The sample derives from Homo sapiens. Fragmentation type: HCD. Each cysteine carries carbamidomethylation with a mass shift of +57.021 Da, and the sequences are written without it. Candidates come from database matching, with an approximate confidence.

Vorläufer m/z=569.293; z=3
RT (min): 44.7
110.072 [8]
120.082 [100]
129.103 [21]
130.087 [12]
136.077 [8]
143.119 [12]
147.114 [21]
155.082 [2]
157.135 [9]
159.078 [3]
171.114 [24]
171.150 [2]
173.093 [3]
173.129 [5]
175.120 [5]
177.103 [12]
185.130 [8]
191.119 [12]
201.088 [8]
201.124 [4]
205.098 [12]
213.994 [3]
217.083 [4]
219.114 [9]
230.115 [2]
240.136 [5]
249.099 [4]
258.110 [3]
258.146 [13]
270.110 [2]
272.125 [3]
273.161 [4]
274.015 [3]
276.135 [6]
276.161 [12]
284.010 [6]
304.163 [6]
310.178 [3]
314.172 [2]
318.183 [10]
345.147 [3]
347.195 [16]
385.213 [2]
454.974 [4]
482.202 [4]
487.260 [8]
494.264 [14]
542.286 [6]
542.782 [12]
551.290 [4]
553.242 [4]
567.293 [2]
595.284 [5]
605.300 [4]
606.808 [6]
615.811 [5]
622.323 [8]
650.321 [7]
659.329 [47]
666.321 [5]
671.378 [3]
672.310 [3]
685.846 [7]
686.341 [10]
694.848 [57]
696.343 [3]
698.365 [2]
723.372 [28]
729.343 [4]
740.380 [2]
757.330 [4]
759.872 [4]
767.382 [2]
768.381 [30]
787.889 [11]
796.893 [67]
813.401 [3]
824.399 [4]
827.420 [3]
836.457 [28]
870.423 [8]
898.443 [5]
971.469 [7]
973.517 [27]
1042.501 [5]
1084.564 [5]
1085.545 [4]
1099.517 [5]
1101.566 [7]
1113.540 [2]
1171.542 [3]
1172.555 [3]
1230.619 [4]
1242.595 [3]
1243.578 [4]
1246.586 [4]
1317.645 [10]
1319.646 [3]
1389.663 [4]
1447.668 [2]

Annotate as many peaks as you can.
Imm-H (110.07); Imm-F (120.08); y1-H2O (129.10); y1-NH3 (130.09); a2 (143.12); y1 (147.11); int. AS (159.08); b2 (171.11); int. AE-CO (173.09); int. GF-CO (177.10); int. FA-CO (191.12); int. AE (201.09); int. GF (205.10); int. SE (217.08); int. FA (219.11); int. TQ (230.12); int. EQ (258.11); y2-H2O (258.15); int. QF (276.14); y2 (276.16); b3 (318.18); y3 (347.20); int. SEQH (482.20); y8^2 (487.26); y4 (494.26); y9-H2O^2 (542.29); b10^2 (542.78); y9^2 (551.29); b6 (605.30); b11^2 (606.81); y10^2 (615.81); y5 (622.32); y11-H2O^2 (650.32); y11^2 (659.33); y12-H2O^2 (685.85); y12-NH3^2 (686.34); y12^2 (694.85); y6 (723.37); y13-NH3^2 (759.87); y13^2 (768.38); y14-H2O^2 (787.89); y14^2 (796.89); y7 (836.46); b8 (870.42); y8 (973.52); y9 (1101.57); y10 (1230.62); y11 (1317.65)

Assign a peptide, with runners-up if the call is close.
* LGFASEQHLTQFAEK [near certain, 99%]

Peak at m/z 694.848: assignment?
The peak at m/z 694.848 is assigned to y12^2, which represents the last 12 residues (ASEQHLTQFAEK), charge 2+.

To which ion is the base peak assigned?
m/z 120.082, ion Imm-F, the immonium ion of phenylalanine.